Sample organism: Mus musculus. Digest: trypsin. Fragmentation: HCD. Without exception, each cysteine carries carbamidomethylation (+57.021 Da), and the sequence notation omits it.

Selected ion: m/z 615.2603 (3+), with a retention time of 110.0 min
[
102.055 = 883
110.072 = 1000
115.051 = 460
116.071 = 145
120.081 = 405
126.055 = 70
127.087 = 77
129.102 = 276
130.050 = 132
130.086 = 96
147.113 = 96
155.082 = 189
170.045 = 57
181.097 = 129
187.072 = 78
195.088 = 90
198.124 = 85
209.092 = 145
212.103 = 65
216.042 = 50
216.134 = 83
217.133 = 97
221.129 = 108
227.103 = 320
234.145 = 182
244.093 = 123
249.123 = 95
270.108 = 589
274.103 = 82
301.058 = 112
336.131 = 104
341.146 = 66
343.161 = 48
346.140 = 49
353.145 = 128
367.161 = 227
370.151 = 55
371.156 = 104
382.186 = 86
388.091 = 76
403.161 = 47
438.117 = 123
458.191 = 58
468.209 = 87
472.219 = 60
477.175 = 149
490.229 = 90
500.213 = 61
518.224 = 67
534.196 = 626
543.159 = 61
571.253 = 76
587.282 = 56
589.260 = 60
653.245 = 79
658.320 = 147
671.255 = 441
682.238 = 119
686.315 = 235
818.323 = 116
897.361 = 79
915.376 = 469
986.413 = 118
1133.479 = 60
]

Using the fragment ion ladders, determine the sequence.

Converting the precursor at m/z 615.2603 (3+) to neutral mass gives 1842.759 Da.

Stepping through the y ions from the C-terminus, beginning from water plus a proton (19.018):
y1 147.113: +128.095 = K
y2 234.145: +87.032 = S
y3 477.175: +243.030 = Y(+79.97)
y4 534.196: +57.021 = G
y5 671.255: +137.059 = H
y6 818.323: +147.068 = F
y7 915.376: +97.053 = P
y8 986.413: +71.037 = A
y9 1133.479: +147.066 = F
Final y -> MH+: 710.29 = a gap that this step does not resolve

b ladder from the N-terminus, baseline proton = 1.007:
b(n) 115.051: +114.044 = perhaps N, or G + G
b(n) 244.093: +129.042 = E
b(n) 341.146: +97.053 = P

Across the two ladders, b 341.146 to the complement of y 1133.479: 370.15 = a gap that this step does not resolve

From these steps alone: [114.044]EP[370.15]FAPFHGY(ph)SK.

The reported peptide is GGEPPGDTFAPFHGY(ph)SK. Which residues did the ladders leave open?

- GG: calculated 114.043, observed 114.044
- PGDT: calculated 370.149, observed 370.15
Peptide mass: 1842.761 Da (calculated).

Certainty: confident
Explained peaks:
y1 +K: 147.11
y2 +S: 234.15
y3 +Y(ph): 477.18
y4 +G: 534.20
y5 +H: 671.26
y5 2+: 336.13
y6 +F: 818.32
y7 +P: 915.38
y7 2+: 458.19
y8 +A: 986.41
y9 +F: 1133.48
b2 +GG: 115.05
b3 +E: 244.09
b4 +P: 341.15
y1-H2O: 129.10
y1-NH3: 130.09
y2-H2O: 216.13
y5-H2O: 653.25
y7-H2O: 897.36
internal-PG-CO: 127.09
internal-PG: 155.08
internal-GE: 187.07
internal-HG: 195.09
internal-EP-H2O: 209.09
internal-TF-CO: 221.13
internal-EP: 227.10
internal-TF: 249.12
internal-PGD: 270.11
internal-GDT: 274.10
internal-GY(ph): 301.06
internal-PPGD: 367.16
internal-PGDT: 371.16
internal-PFH: 382.19
internal-GY(ph)S: 388.09
internal-HGY(ph): 438.12
internal-PPGDT: 468.21
internal-PGDTF: 518.22
internal-PGDTFA: 589.26
internal-PFHGY(ph): 682.24
Imm-E: 102.06
Imm-H: 110.07
Imm-F: 120.08
Imm-Y(ph): 216.04